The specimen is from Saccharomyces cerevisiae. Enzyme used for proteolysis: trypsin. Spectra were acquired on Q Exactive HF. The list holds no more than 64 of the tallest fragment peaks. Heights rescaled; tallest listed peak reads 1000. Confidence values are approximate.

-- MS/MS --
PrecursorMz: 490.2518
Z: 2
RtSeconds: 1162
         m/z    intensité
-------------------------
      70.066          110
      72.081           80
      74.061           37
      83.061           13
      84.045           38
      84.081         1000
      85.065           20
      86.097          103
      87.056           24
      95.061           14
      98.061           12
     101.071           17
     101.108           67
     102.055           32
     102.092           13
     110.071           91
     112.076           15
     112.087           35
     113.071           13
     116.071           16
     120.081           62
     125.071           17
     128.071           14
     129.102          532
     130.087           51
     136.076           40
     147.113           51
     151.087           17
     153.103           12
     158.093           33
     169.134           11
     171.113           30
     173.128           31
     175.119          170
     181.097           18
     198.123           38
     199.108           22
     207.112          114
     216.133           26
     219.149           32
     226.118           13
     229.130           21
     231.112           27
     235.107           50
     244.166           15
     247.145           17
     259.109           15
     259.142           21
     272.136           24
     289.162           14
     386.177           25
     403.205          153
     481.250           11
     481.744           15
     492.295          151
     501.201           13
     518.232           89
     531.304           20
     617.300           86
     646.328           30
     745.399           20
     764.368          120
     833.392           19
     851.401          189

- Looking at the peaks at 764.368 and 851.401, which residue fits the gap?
  Observed difference: 87.033. Matching residue: serine (S). Residue mass: 87.032.

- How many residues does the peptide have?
  Peptide length = 8 residues.

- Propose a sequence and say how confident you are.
  KSFVDNNR
Confidence: high, 99%

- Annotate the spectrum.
  84.08 = K-NH3 immonium, 851.40 = y7, 175.12 = y1, 403.21 = y3, 764.37 = y6, 518.23 = y4, 617.30 = y5, 72.08 = V immonium, 101.11 = a1, 120.08 = F immonium, 198.12 = b2-H2O, 112.09 = R-NH3 immonium, 158.09 = y1-NH3, 216.13 = b2, 386.18 = y3-NH3, 272.14 = y2-NH3, 87.06 = N immonium, 199.11 = b2-NH3, 833.39 = y7-H2O, 481.74 = precursor-NH3^2, 289.16 = y2, 501.20 = y4-NH3, 481.25 = precursor-H2O^2